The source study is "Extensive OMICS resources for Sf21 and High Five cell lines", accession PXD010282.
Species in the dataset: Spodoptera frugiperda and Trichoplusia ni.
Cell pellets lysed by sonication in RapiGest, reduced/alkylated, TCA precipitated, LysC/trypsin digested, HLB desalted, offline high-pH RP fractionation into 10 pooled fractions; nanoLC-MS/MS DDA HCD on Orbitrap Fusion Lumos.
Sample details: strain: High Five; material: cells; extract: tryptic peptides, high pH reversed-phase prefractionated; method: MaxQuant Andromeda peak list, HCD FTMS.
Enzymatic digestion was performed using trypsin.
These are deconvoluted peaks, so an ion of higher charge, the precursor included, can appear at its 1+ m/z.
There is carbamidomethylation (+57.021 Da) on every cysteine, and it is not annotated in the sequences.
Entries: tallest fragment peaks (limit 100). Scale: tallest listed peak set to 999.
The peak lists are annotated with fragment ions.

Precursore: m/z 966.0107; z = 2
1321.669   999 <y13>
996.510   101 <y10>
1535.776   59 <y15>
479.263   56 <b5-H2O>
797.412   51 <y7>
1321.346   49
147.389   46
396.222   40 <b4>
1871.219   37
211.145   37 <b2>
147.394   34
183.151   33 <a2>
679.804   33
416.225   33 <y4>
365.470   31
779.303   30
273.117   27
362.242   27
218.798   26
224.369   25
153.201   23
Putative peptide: PLGQTLPVEGAAPHFGPSR
Chance of being right: 90%
Mods: none | Elemental formula: C87H135N25O25 | Calculated monoisotopic mass: 1930.0061 Da | Share of listed intensity explained: 78% | Bond coverage: 6 of 18 | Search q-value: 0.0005 | Precursor neutral mass: 1930.007 Da